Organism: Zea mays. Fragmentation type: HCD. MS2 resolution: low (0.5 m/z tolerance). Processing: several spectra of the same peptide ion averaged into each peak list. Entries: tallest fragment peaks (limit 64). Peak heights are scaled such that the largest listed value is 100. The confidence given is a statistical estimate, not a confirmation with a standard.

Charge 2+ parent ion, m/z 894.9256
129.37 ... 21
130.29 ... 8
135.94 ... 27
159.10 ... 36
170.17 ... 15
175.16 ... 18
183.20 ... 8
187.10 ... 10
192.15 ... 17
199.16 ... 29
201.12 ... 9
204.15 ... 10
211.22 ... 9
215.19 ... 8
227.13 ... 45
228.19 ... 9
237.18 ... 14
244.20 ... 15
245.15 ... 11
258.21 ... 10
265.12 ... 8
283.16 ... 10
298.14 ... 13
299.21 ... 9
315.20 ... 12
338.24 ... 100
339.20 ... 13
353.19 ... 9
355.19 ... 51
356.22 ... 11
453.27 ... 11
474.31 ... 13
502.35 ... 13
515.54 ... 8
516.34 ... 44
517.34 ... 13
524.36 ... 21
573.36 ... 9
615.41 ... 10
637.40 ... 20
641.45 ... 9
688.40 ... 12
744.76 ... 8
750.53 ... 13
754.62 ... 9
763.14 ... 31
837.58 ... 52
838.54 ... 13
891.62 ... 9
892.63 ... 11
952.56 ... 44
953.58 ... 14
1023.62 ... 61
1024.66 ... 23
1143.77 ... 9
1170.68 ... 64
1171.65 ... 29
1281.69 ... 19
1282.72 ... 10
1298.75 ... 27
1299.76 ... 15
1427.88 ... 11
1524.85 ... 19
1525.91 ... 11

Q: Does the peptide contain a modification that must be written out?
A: No, none to report.

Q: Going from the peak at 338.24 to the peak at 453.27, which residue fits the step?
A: Between the peaks lies a gap of 115.03, matching aspartate (D), for which the residue mass is 115.03.

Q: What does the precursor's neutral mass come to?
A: The expression (m/z − 1.00728) × 2 evaluates to 1787.837 Da.

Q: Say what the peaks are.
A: 175.16 -> y1, 338.24 -> y2, 453.27 -> y3, 524.36 -> y4, 637.40 -> y5, 750.53 -> y6, 837.58 -> y7, 952.56 -> y8, 1023.62 -> y9, 1170.68 -> y10, 1298.75 -> y11, 1427.88 -> y12, 1524.85 -> y13, 763.14 -> y13²⁺, 265.12 -> b2, 1281.69 -> y11-NH3, 474.31 -> b4-NH3, 237.18 -> a2, 838.54 -> y7 M+1, 953.58 -> y8 M+1, 1024.66 -> y9 M+1, 1171.65 -> y10 M+1, 1282.72 -> y11-NH3 M+1, 1299.76 -> y11 M+1, 1525.91 -> y13 M+1

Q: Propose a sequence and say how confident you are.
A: YTPEQFADSLIADYR
P(correct): 0.99
Competing matches: -

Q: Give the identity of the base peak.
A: mz=338.24; ion=y2; description=the last 2 residues (YR), charge 1+